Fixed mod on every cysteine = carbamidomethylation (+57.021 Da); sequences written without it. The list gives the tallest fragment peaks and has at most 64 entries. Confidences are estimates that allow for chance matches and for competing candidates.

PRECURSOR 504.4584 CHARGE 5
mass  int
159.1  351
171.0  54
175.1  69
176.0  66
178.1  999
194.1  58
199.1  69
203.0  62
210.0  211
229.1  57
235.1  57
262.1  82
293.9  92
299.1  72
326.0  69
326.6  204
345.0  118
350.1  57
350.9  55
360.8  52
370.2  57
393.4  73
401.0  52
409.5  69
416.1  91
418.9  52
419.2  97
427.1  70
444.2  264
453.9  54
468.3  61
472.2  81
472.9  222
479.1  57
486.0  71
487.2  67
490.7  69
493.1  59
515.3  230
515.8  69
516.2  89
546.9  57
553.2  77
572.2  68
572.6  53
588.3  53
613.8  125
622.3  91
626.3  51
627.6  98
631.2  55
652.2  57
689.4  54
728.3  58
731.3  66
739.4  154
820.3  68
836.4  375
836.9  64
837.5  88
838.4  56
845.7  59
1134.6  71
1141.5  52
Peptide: KSVDDYHECHLAKVPSHAVVAR
Reliability: 0.99
Mods: only the fixed ones | Monoisotopic mass: 2517.2547 Da | Bonds covered: 10 of 21 | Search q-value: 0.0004 | Order not fixed by the main ion series: K1-L11, V20-A21
Ion assignments:
836.4: y8
444.2: y4
515.3: y5
326.6: y6²⁺
739.4: y7
345.0: y3
419.2: y8²⁺
1134.6: y11
175.1: y1
468.3: y9²⁺
728.3: b12²⁺
370.2: y7²⁺
229.1: y2-NH3

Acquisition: Protease used: trypsin. The fragmentation method was HCD. The fragment scans are low resolution (about ±0.5 m/z).